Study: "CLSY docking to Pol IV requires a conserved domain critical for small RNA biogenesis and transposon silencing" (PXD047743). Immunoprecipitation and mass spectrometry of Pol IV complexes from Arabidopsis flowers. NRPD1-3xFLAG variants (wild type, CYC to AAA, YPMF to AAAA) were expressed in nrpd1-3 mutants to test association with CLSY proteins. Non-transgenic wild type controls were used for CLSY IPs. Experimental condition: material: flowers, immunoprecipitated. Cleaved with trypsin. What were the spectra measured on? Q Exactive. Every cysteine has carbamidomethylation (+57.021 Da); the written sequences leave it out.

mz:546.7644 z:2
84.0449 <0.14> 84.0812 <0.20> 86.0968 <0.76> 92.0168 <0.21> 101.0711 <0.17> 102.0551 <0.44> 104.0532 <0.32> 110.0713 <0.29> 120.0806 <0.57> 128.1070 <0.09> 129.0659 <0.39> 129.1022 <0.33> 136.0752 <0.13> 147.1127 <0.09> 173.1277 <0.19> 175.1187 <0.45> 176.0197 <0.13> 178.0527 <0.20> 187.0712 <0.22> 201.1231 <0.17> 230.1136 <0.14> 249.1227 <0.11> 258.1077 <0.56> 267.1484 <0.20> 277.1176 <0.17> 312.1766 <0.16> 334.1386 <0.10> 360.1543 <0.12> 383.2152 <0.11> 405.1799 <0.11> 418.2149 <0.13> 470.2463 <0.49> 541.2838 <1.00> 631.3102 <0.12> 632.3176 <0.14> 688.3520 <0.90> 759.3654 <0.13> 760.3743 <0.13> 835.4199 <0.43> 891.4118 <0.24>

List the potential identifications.
AGEFFASAHR
Est. probability: 0.99

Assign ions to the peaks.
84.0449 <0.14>[immonium E-H2O] 84.0812 <0.20>[?] 86.0968 <0.76>[?] 92.0168 <0.21>[?] 101.0711 <0.17>[a2] 102.0551 <0.44>[immonium E] 104.0532 <0.32>[?] 110.0713 <0.29>[immonium H] 120.0806 <0.57>[immonium F] 128.1070 <0.09>[?] 129.0659 <0.39>[b2] 129.1022 <0.33>[?] 136.0752 <0.13>[?] 147.1127 <0.09>[?] 173.1277 <0.19>[?] 175.1187 <0.45>[y1] 176.0197 <0.13>[?] 178.0527 <0.20>[?] 187.0712 <0.22>[GE internal] 201.1231 <0.17>[?] 230.1136 <0.14>[a3] 249.1227 <0.11>[EF-CO internal] 258.1077 <0.56>[b3] 267.1484 <0.20>[?] 277.1176 <0.17>[EF internal] 312.1766 <0.16>[y2] 334.1386 <0.10>[GEF internal] 360.1543 <0.12>[?] 383.2152 <0.11>[y3] 405.1799 <0.11>[b4] 418.2149 <0.13>[y7^2] 470.2463 <0.49>[y4] 541.2838 <1.00>[y5] 631.3102 <0.12>[?] 632.3176 <0.14>[?] 688.3520 <0.90>[y6] 759.3654 <0.13>[?] 760.3743 <0.13>[?] 835.4199 <0.43>[y7] 891.4118 <0.24>[?]

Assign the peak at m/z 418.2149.
The signal at m/z 418.2149 corresponds to y7^2, namely the last 7 residues (FFASAHR), charge 2+.